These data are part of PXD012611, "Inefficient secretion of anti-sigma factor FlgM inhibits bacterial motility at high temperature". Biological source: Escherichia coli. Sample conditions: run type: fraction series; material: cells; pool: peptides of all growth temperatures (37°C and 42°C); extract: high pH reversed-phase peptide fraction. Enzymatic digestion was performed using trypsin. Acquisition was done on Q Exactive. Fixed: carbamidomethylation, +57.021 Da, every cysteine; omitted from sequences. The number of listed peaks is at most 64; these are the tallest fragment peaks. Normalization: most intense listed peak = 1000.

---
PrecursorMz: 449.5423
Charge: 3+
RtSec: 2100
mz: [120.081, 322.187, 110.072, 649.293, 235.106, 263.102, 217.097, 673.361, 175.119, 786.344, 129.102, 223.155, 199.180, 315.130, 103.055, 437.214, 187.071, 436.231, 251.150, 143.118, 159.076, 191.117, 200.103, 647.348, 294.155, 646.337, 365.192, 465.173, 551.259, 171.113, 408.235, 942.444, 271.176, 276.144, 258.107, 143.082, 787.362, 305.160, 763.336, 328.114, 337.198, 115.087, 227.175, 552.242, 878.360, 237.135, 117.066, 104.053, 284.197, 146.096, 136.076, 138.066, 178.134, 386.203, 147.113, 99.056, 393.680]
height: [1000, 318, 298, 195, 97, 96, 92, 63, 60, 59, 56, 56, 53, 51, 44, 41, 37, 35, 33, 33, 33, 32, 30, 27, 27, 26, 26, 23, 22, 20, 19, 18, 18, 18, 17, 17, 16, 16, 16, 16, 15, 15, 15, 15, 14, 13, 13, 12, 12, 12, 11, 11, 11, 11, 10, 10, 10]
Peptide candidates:
1. FDAAGVHPDDFR, probability 99%
Mods: none
Theoretical neutral mass: 1345.6051 Da
Intensity explained: 75%
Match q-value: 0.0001
Protein match: Phenylacetate-coenzyme A ligase (paaK, P76085)
Neutral mass: 1345.605 Da
Explained peaks:
120.081,imm F
322.187,y2
110.072,imm H
649.293,y5
235.106,a2
263.102,b2
175.119,y1
786.344,y6
315.130,DAAG internal
437.214,y3
187.071,DA internal
159.076,DA-CO internal
200.103,AAG internal
294.155,GVH internal
365.192,AGVH internal
465.173,HPDD internal
942.444,y8
258.107,DAA internal
143.082,AA internal
305.160,y2-NH3
328.114,PDD internal
115.087,AA-CO internal
552.242,y4
237.135,VH internal
393.680,y6++